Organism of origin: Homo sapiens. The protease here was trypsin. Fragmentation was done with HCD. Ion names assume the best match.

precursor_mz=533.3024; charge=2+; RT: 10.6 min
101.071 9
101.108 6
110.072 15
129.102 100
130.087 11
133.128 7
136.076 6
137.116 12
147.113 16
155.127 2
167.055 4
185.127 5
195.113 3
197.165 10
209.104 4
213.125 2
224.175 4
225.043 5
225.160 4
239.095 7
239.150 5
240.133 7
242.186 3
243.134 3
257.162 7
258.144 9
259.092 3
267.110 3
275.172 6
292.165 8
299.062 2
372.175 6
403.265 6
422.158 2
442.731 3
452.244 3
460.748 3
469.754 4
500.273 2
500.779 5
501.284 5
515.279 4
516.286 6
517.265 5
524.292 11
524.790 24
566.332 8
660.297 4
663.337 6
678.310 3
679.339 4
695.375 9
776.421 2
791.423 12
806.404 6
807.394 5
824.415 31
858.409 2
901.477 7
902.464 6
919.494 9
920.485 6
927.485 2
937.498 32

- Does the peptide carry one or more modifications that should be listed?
  None.

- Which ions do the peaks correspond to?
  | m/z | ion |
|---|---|
| 147.113 | y1 +K |
| 275.172 | y2 +Q |
| 403.265 | y3 +K |
| 566.332 | y4 +Y |
| 695.375 | y5 +E |
| 824.415 | y6 +E |
| 937.498 | y7 +L |
| 242.186 | b2 +KL |
| 500.273 | b4 +EE |
| 663.337 | b5 +Y |
| 791.423 | b6 +K |
| 919.494 | b7 +Q |
| 129.102 | y1-H2O |
| 130.087 | y1-NH3 |
| 257.162 | y2-H2O |
| 258.144 | y2-NH3 |
| 806.404 | y6-H2O |
| 807.394 | y6-NH3 |
| 920.485 | y7-NH3 |
| 224.175 | b2-H2O |
| 225.160 | b2-NH3 |
| 901.477 | b7-H2O |
| 902.464 | b7-NH3 |
| 101.108 | a1 |
| 524.292 | parent-H2O 2+ |
| 524.790 | parent-NH3 2+ |
| 243.134 | int(LE) |
| 259.092 | int(EE) |
| 292.165 | int(YK) |
| 372.175 | int(LEE) |
| 422.158 | int(EEY) |
| 101.071 | immonium Q |
| 136.076 | immonium Y |

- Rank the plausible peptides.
  #1 KLEEYKQK 0.99

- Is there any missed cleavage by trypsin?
  2 left uncut: after K1 and K6.

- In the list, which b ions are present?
  b2, b4, b5, b6 and b7.

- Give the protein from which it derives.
  Regulation of nuclear pre-mRNA domain-containing protein 1B (RPRD1B, Q9NQG5), residues 275 to 282.

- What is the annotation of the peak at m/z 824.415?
  Peak at m/z 824.415, assigned y6: the last 6 residues (EEYKQK), charge 1+.